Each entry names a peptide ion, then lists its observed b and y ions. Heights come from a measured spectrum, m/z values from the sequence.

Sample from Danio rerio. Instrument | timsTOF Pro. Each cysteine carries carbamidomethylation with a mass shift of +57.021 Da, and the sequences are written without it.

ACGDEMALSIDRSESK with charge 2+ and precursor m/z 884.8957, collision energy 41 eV
(450.219; 100) (y4);(735.244; 53) (b7);(363.187; 50) (y3);(921.464; 42) (y8);(234.145; 41) (y2);(533.166; 41) (b5);(721.348; 40) (y6);(404.123; 36) (b4);
(1034.548; 34) (y9);(1236.625; 26) (y11);(606.321; 12) (y5);(664.207; 10) (b6);(1105.585; 10) (y10)

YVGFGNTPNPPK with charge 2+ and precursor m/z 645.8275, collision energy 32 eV
(824.426; 100) (y8);(263.139; 88) (b2);(320.160; 70) (b3);(341.218; 53) (y3);(1028.516; 51) (y10);(653.362; 47) (y6);(552.314; 26) (y5);(1127.584; 26) (y11);
(950.437; 23) (b9)

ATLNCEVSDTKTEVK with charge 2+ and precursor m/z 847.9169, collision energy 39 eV
(560.250; 100) (b5);(375.224; 90) (y3);(820.441; 68) (y7);(400.219; 66) (b4);(476.271; 66) (y4);(246.181; 56) (y2);(705.414; 56) (y6);(788.361; 54) (b7);
(1006.542; 53) (y9);(689.292; 51) (b6);(1449.653; 51) (b13);(907.473; 39) (y8);(1135.584; 34) (y10);(604.366; 17) (y5);(1409.658; 15) (y12)

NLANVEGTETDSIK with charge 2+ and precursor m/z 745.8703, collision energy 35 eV
(413.214; 100) (b4);(850.415; 58) (y8);(1078.526; 49) (y10);(1263.606; 45) (y12);(641.325; 40) (b6);(793.394; 38) (y7);(347.229; 37) (y3);(512.283; 37) (b5);
(299.171; 32) (b3);(692.346; 18) (y6);(979.458; 14) (y9)

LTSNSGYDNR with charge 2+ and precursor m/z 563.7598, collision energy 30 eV
(912.381; 100) (y8);(567.252; 64) (y4);(711.306; 57) (y6);(624.274; 42) (y5);(289.162; 38) (y2);(404.189; 32) (y3);(1013.428; 30) (y9);(503.246; 23) (b5);
(416.214; 17) (b4);(825.349; 14) (y7);(560.267; 7) (b6)

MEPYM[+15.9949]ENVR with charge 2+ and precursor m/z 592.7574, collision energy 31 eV
(924.424; 100) (y7);(664.308; 90) (y5);(797.284; 84) (b6);(358.143; 67) (b3);(517.273; 62) (y4);(261.090; 38) (b2);(388.230; 38) (y3);(521.206; 19) (b4);
(274.187; 14) (y2);(827.372; 14) (y6);(1053.467; 14) (y8)

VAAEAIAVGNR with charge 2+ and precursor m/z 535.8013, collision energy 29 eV
(516.289; 100) (y5);(445.252; 74) (y4);(346.183; 48) (y3);(629.373; 45) (y6);(555.314; 43) (b6);(442.230; 40) (b5);(700.410; 35) (y7);(289.162; 32) (y2);
(971.527; 30) (y10);(900.490; 27) (y9);(829.453; 16) (y8);(371.193; 9) (b4)

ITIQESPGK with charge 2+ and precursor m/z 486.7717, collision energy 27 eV
(645.320; 100) (y6);(517.262; 85) (y5);(758.404; 79) (y7);(388.219; 60) (y4);(859.452; 59) (y8);(301.187; 27) (y3);(215.139; 15) (b2);(769.409; 7) (b7);
(585.324; 7) (b5);(826.430; 4) (b8);(456.282; 4) (b4);(672.356; 4) (b6)

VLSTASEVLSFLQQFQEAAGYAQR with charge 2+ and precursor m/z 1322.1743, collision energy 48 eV
(374.215; 100) (y3);(303.178; 84) (y2);(736.374; 76) (y7);(594.299; 67) (y5);(900.504; 67) (b9);(1134.604; 61) (b11);(665.337; 59) (y6);(787.420; 57) (b8);
(1247.688; 24) (b12);(688.351; 18) (b7)

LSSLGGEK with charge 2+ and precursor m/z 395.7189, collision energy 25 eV
(677.346; 100) (y7);(590.314; 66) (y6);(390.198; 59) (y4);(644.325; 28) (b7);(503.282; 22) (y5);(333.177; 20) (y3);(288.155; 5) (b3)

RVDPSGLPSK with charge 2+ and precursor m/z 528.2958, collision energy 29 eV
(331.198; 100) (y3);(371.204; 63) (b3);(612.310; 59) (b6);(725.394; 53) (b7);(588.335; 51) (y6);(555.289; 38) (b5);(685.388; 30) (y7);(444.282; 27) (y4);
(234.145; 25) (y2);(909.479; 14) (b9);(800.415; 13) (y8);(899.483; 12) (y9);(256.177; 11) (b2);(468.257; 5) (b4);(501.303; 5) (y5)

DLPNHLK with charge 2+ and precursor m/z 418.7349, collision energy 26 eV
(608.352; 100) (y5);(397.256; 51) (y3);(511.299; 47) (y4);(440.214; 15) (b4);(260.197; 14) (y2);(326.171; 9) (b3);(690.357; 9) (b6)

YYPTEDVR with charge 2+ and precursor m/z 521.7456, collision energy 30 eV
(716.357; 100) (y6);(274.187; 78) (y2);(619.305; 58) (y5);(879.421; 40) (y7);(327.134; 27) (b2);(389.214; 20) (y3);(518.257; 6) (y4)

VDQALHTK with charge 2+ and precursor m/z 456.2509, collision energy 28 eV
(414.198; 100) (b4);(385.219; 82) (y3);(664.341; 82) (b6);(527.282; 75) (b5);(697.399; 72) (y6);(248.160; 70) (y2);(498.303; 68) (y4);(812.426; 58) (y7);
(569.341; 35) (y5)